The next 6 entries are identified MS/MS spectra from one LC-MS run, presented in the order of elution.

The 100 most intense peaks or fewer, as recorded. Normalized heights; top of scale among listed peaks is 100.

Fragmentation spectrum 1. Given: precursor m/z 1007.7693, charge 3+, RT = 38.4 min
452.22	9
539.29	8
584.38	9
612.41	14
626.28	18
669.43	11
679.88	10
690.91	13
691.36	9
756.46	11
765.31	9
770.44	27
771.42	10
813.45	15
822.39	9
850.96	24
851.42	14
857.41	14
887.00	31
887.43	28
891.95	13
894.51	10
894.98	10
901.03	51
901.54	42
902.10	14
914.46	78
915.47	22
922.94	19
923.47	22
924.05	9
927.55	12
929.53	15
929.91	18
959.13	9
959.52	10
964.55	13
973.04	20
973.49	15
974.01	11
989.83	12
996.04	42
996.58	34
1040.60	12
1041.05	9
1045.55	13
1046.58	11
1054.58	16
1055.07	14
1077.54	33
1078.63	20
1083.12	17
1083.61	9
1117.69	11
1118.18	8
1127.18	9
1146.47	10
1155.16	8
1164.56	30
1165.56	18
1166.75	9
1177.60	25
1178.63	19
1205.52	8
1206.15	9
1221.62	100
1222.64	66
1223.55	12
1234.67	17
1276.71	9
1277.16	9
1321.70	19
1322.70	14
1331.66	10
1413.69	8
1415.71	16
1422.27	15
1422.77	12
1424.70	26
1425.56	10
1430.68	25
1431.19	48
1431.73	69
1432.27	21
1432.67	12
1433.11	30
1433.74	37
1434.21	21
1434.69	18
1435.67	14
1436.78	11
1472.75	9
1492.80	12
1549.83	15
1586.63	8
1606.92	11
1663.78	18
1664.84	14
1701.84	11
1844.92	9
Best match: (+304.21)-GSYGSGGGSYGSGGGGGGHGSYGSGSSSGGYR
ID confidence: 0.99
Lower-ranked matches: nothing close
Annotated peaks:
- y13, 1221.62
- y10, 914.46
- y13 isotope, 1222.64
- b19 2+, 901.03
- b9-H2O, 996.58
- y11, 1077.54
- y12, 1164.56
- y8, 770.44
- b10, 1177.60
- y20 2+, 850.96
- y10 isotope, 915.47
- y11 isotope, 1078.63
- b21 2+, 973.04
- b12, 1321.70
- y22 2+, 922.94
- b10 isotope, 1178.63
- b18, 1663.78
- y12 isotope, 1165.56
- y6, 626.28
- b23 2+, 1083.12
- b11, 1234.67
- y15, 1415.71
- b22 2+, 1054.58
- b20 2+, 929.53
- b16, 1549.83
- b6, 813.45
- b18 isotope, 1664.84
- b12 isotope, 1322.70
- y9, 857.41
- b3, 612.41
- b22-H2O 2+, 1045.55
- b19-H2O 2+, 891.95
- b8, 927.55
- b15, 1492.80
- b4, 669.43
- b5, 756.46
- b24-H2O 2+, 1117.69
- y14 2+, 679.88
- y21 2+, 894.51
- y8 isotope, 771.42
- y16, 1472.75
- a3, 584.38
- y17 2+, 765.31
- y4, 452.22
- b28-H2O 2+, 1276.71
- y19 2+, 822.39
- y22, 1844.92
- b25 2+, 1155.16
- y29 2+, 1205.52
- y5, 539.29
- y18, 1586.63

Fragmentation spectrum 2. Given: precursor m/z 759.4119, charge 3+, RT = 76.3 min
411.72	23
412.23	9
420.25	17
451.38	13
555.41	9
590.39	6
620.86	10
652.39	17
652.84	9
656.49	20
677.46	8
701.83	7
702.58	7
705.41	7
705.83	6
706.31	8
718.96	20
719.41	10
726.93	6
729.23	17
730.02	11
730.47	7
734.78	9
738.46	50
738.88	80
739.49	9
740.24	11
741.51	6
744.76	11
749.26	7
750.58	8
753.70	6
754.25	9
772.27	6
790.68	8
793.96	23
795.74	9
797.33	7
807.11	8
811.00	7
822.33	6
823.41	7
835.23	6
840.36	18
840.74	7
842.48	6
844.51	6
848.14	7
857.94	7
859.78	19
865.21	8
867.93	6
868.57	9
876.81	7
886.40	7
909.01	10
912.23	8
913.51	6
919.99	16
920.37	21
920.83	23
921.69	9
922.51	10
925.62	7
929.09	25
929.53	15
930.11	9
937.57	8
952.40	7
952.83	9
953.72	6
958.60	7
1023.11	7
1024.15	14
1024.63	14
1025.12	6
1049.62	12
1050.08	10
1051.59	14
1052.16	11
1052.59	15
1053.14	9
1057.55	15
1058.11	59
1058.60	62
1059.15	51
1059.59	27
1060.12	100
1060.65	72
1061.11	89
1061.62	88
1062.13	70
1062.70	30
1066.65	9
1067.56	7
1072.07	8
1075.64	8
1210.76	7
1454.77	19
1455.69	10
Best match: (+304.21)-DQYELLC(+57.02)LDNTRK(+304.21)
ID confidence: 0.90
Lower-ranked matches: nothing close
Annotated peaks:
- y12 2+, 929.09
- y9 2+ or b9-H2O 2+, 718.96
- b9, 1454.77
- b4, 840.36
- b1, 420.25
- y1, 451.38
- b9 isotope, 1455.69
- b6, 1066.65
- y11 2+, 865.21
- y5, 937.57
- b6 isotope, 1067.56
- y7, 1210.76
- b4-NH3, 823.41
- b12 2+, 913.51
- y2-NH3, 590.39

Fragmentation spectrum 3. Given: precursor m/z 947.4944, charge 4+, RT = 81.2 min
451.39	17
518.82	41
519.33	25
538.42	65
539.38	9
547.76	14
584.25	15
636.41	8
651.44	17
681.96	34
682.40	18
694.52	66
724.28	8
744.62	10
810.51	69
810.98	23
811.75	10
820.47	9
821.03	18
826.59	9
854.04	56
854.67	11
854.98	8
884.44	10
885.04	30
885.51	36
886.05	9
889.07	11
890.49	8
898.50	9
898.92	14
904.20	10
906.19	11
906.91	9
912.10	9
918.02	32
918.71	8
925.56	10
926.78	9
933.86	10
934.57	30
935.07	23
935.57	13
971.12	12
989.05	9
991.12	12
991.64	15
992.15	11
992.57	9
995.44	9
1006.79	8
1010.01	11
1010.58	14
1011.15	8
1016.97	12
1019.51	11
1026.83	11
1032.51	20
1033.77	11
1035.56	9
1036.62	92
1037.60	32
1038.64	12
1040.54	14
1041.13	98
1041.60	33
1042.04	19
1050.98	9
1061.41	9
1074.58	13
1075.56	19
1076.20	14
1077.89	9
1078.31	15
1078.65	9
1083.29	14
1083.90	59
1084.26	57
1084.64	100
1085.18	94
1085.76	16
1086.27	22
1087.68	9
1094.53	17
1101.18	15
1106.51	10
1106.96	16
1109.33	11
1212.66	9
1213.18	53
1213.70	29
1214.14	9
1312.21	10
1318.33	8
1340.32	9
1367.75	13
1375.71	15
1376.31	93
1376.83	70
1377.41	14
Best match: (+304.21)-DC(+57.02)GSVDGVIK(+304.21)EVNVSPC(+57.02)PTQPC(+57.02)QLSK(+304.21)
ID confidence: 0.99
Lower-ranked matches: nothing close
Annotated peaks:
- b15 2+, 1084.64
- b14 2+, 1041.13
- b20 2+, 1376.31
- y6, 1036.62
- y11 2+, 810.51
- y2, 538.42
- y12 2+, 854.04
- b17 2+, 1213.18
- y6 2+, 518.82
- y9 2+, 681.96
- y6 isotope, 1037.60
- b11 2+, 885.04
- b12 2+, 934.57
- y3, 651.44
- b8, 1094.53
- y1, 451.39
- b13 2+, 991.64
- y16 2+, 1074.58
- y15 2+, 1010.01
- b19 2+, 1312.21
- b10 2+, 820.47
- y2 isotope, 539.38
- b7, 995.44
- b4, 724.28

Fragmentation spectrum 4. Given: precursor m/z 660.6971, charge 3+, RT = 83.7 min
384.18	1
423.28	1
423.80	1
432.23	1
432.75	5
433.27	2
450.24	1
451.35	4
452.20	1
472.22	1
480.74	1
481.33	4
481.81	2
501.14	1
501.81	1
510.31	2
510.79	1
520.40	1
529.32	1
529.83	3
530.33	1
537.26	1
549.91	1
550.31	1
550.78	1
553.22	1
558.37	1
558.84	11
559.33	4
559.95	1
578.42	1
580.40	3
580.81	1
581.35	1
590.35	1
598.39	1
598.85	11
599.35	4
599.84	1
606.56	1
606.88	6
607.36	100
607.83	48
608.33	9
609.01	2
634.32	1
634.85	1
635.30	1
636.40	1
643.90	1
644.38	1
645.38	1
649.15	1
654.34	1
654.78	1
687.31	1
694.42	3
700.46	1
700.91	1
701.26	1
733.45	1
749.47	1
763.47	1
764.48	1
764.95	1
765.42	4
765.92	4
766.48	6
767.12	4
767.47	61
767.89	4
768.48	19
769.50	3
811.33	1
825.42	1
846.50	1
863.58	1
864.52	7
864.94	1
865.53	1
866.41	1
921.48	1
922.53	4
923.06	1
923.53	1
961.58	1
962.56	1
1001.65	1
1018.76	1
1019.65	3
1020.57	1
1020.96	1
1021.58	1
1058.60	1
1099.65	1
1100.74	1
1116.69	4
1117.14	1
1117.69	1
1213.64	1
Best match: (+304.21)-SFDIPPPPMNEK(+304.21)
ID confidence: 0.99
Lower-ranked matches: nothing close
Annotated peaks:
- y8 2+, 607.36
- b4, 767.47
- y7 2+, 558.84
- b5, 864.52
- y7, 1116.69
- b6 2+, 481.33
- b11 2+, 765.42
- y1, 451.35
- y5, 922.53
- y6, 1019.65
- y3, 694.42
- y2, 580.40
- b7 2+, 529.83
- y6 2+, 510.31
- y6 isotope, 1020.57
- y1 isotope, 452.20

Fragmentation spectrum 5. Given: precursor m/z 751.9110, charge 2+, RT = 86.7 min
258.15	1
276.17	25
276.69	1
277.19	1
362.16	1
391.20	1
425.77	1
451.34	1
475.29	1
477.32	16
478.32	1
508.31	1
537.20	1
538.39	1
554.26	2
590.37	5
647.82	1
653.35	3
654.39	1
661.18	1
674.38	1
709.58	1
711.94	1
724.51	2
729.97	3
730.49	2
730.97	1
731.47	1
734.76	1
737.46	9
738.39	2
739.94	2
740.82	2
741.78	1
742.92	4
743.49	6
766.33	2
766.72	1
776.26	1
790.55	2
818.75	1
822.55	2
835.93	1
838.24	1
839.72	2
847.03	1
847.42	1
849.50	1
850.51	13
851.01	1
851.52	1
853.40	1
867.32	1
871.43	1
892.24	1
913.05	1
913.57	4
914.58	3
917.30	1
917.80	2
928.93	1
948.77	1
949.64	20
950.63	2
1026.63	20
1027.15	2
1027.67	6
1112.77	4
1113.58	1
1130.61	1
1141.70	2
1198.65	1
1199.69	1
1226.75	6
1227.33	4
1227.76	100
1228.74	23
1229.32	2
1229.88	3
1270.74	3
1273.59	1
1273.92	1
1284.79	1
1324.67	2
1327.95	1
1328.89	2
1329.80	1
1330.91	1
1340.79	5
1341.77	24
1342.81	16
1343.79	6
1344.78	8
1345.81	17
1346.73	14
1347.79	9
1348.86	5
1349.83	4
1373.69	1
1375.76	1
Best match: (+304.21)-GDIFIVYDTR
ID confidence: 0.99
Lower-ranked matches: nothing close
Annotated peaks:
- b8, 1227.76
- y2, 276.17
- b8 isotope, 1228.74
- b6, 949.64
- y8, 1026.63
- b2, 477.32
- b5, 850.51
- b4, 737.46
- b3, 590.37
- b7, 1112.77
- y7, 913.57
- p-H2O 2+, 742.92
- y5, 653.35
- y7 isotope, 914.58
- y6, 766.33
- y9, 1141.70
- b6 isotope, 950.63
- b4 isotope, 738.39
- b2 isotope, 478.32
- y5 isotope, 654.39
- b7 isotope, 1113.58

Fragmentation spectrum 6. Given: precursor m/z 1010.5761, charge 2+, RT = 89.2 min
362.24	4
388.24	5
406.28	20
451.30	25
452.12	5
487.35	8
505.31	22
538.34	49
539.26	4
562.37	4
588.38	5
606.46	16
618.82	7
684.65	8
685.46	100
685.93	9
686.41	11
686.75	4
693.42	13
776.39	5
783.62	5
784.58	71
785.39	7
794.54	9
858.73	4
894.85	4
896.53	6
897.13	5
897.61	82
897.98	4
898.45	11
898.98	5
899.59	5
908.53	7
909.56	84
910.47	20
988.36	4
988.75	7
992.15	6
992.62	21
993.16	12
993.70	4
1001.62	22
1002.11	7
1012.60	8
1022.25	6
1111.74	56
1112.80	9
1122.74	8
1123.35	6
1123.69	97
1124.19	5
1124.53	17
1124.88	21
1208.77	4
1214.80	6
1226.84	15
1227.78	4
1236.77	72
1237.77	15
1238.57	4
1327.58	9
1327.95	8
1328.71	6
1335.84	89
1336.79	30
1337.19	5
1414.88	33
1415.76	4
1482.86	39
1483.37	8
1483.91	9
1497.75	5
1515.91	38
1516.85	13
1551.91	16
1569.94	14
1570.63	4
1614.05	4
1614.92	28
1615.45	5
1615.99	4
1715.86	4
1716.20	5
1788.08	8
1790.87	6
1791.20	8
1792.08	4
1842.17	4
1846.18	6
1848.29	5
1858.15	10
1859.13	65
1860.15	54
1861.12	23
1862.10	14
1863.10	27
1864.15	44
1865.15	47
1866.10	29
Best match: (+304.21)-TVTSTDVDIVFSK(+304.21)
ID confidence: 0.99
Lower-ranked matches: nothing close
Annotated peaks:
- y3, 685.46
- b8, 1123.69
- b10, 1335.84
- b6, 909.56
- y5, 897.61
- b9, 1236.77
- y4, 784.58
- y7, 1111.74
- y2, 538.34
- b11, 1482.86
- y11, 1515.91
- y10, 1414.88
- b10 isotope, 1336.79
- y12, 1614.92
- y1, 451.30
- b2, 505.31
- p-H2O 2+, 1001.62
- b6 isotope, 910.47
- b1, 406.28
- b12-H2O, 1551.91
- b3, 606.46
- y8, 1226.84
- b9 isotope, 1237.77
- b12, 1569.94
- y11 isotope, 1516.85
- b4, 693.42
- b5, 794.54
- y7 isotope, 1112.80
- b2-H2O, 487.35
- y6, 1012.60
- y9, 1327.95
- y4 isotope, 785.39
- b3-H2O, 588.38
- y1 isotope, 452.12
- y2 isotope, 539.26
- y10 isotope, 1415.76
- y8 isotope, 1227.78

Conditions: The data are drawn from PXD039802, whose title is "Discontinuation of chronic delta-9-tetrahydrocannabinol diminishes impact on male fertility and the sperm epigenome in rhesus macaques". Source organism: Macaca mulatta. Experimental condition: run type: fraction series; material: seminal fluid; mixed conditions: pre-THC, moderate THC, heavy THC and post-discontinuation samples plus pooled reference. The peptides result from digestion with trypsin. Analysis was carried out on Orbitrap Fusion. Low-resolution MS/MS; allow 0.5 m/z on fragment masses.